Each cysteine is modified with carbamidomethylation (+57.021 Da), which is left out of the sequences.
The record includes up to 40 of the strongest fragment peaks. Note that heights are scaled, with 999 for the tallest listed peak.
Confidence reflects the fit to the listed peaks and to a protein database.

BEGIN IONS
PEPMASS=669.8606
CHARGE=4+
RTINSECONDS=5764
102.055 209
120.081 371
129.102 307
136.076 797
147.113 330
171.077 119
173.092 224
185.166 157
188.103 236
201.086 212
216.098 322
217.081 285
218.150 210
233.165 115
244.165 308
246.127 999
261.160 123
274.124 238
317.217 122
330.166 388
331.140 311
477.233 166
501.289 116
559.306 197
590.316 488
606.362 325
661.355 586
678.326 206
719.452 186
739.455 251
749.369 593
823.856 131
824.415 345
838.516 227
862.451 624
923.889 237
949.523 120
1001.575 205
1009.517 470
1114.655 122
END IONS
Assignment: CIGLPGDHIQVTDGVLYVNGKPVPK
Conf.: 0.90
Mods: only the fixed ones
Formula: C120H194N32O35S
Monoisotopic mass: 2675.4105 Da
Matched intensity: 35%
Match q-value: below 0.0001
Measured neutral mass: 2675.413 Da
Assigned peaks: y1-18 at 129.102, Y immonium at 136.076, y1 at 147.113, y2 at 244.165, a2 at 246.127, b2 at 274.124, b3 at 331.140, y9(2+) at 501.289, y7 at 739.455, y8 at 838.516, y9 at 1001.575, y10 at 1114.655

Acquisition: Protein digestion was performed with trypsin. Instrument: Orbitrap Exploris 480; fragmentation: HCD.